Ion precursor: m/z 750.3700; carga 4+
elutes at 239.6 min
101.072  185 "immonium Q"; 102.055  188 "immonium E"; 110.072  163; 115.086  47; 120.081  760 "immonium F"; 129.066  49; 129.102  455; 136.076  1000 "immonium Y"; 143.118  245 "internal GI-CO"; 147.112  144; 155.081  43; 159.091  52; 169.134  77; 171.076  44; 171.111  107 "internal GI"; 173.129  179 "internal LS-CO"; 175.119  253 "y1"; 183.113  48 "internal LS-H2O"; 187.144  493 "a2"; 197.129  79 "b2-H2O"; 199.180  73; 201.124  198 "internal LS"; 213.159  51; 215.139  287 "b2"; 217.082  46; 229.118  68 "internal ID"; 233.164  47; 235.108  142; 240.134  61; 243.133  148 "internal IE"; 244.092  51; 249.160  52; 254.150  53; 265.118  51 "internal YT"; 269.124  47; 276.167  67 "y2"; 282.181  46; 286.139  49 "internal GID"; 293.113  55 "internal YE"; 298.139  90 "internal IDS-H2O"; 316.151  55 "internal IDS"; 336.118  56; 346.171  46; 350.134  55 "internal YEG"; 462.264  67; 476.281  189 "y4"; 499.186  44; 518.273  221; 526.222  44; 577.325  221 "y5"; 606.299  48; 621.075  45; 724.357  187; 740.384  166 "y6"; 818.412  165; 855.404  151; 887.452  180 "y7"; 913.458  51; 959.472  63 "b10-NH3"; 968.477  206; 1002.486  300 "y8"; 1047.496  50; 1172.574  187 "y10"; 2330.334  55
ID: TLSSSTQASIEIDSLYEGIDFYTSITR selected as M+1, 0.85; TLSSSTQ[Deamidated]ASIEIDSLYEGIDFYTSITR, 0.05
A deamidated peptide is hard to tell from a heavier isotope of the unmodified one.
Molecular formula: C131H205N31O49
Theoretical neutral mass: 2996.4502 Da
Matched intensity: 65%
Cleavages seen: 9 of 26
Order not shown by the fragments: T1-L2, S3-E17, G18-I19, S24-I25

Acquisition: The sample originates from Homo sapiens. Breast tumor biopsy proteomes were interpreted against reference proteome profiles of primary mammary fibroblasts (quiescent, TGFβ- or IL-1β-treated) and of a breast carcinoma cell line. This dataset holds the reference profile of untreated ZR-75-1 breast cancer cells, cytoplasmic fraction, analysed by label-free shotgun proteomics. Sample conditions: strain: ZR-75-1; material: cultured breast cancer cells; health: breast carcinoma cell line; method: label-free LC-MS/MS, Q Exactive. Protein digestion was performed with trypsin. MS2 fragmentation method: HCD.